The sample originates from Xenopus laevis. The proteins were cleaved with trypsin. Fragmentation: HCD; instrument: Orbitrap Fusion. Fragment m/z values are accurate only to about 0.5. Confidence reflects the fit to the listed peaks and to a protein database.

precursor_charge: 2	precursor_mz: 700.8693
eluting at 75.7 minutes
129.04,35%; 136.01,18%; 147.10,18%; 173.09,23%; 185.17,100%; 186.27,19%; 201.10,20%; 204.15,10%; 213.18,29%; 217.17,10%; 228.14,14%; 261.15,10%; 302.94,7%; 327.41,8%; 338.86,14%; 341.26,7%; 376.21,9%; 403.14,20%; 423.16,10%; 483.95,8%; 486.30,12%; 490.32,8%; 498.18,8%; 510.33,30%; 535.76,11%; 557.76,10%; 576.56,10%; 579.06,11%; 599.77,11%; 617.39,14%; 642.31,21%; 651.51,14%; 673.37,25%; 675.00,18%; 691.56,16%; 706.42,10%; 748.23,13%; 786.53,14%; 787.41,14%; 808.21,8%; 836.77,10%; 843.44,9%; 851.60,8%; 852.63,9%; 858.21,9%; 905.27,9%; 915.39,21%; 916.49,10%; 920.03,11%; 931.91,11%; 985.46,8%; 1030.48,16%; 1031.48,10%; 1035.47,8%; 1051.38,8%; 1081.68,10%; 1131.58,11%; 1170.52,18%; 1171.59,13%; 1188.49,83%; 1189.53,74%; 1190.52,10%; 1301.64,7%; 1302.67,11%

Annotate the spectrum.
185.17 a(2) | 1188.49 y(10) | 1189.53 y(10) iso1 | 129.04 y(1)-H2O | 510.33 y(4) | 213.18 b(2) | 673.37 y(5) | 915.39 y(7) | 136.01 immonium Y | 147.10 y(1) | 1030.48 y(8) | 651.51 y(11)++ | 786.53 y(6) | 486.30 b(5) | 1131.58 y(9) | 1031.48 y(8) iso1 | 423.16 y(3) | 916.49 y(7) iso1 | 1301.64 y(11)

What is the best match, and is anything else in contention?
VLGTDELYSYLK [99%]

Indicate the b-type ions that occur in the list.
b2 and b5.

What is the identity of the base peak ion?
The signal at m/z 185.17 corresponds to a(2), namely the first 2 residues (VL), charge 1+, minus CO.

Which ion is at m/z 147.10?
The annotation at m/z 147.10 is y(1), which stands for the last residue (K), charge 1+.

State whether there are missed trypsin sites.
There are none.